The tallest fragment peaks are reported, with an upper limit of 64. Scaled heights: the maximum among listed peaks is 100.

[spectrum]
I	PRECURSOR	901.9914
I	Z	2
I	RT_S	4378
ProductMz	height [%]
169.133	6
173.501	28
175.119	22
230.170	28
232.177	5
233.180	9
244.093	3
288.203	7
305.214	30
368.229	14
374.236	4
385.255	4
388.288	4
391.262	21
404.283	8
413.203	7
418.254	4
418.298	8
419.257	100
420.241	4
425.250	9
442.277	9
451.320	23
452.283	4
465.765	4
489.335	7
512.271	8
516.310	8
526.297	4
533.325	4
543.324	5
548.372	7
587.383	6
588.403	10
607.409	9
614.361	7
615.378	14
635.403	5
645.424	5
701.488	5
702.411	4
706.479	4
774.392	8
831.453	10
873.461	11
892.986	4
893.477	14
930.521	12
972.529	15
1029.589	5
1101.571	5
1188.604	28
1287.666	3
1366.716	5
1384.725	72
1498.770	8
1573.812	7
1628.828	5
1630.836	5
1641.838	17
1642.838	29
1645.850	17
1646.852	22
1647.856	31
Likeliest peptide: [TMTpro]-NPVSEVVC[Carbamidomethyl]ATGPLR
Est. probability: 99%
Modifications: a TMTpro tag on the N-terminus and carbamidomethylation on C8; Chemical formula: C71[13C]7H132N20[15N]2O24S; Calculated mass: 1801.9681 Da; Explained intensity: 58%; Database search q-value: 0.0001; Source protein: Sodium-dependent phosphate transporter 1 (Slc20a1, Q9JJP0); Neutral mass: 1801.968 Da; Stretches of unproven order: none
Peak assignments:
- 419.257: b1
- 1384.725: y13
- 305.214: tag ion
- 1188.604: y11
- 175.119: y1
- 391.262: a1
- 972.529: y9
- 893.477: precursor-17(2+)
- 615.378: b3
- 368.229: y3-17
- 930.521: b6
- 873.461: y8
- 831.453: b5
- 442.277: y4
- 425.250: y4-17
- 774.392: y7
- 512.271: internal PVSEV
- 516.310: b2
- 413.203: internal PVSE
- 288.203: y2
- 614.361: y6
- 587.383: a3
- 1029.589: b7
- 543.324: y5
- 1101.571: y10
- 1366.716: y13-18
- 702.411: b4
- 385.255: y3
- 892.986: precursor-18(2+)
- 526.297: y5-17
- 1287.666: y12

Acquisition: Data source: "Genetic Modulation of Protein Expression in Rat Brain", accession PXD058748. Sample from Rattus norvegicus. Recorded for this sample: material: whole brain. The peptides come from proteins digested with trypsin. For these measurements the instrument was Orbitrap Fusion and fragmentation was done by HCD.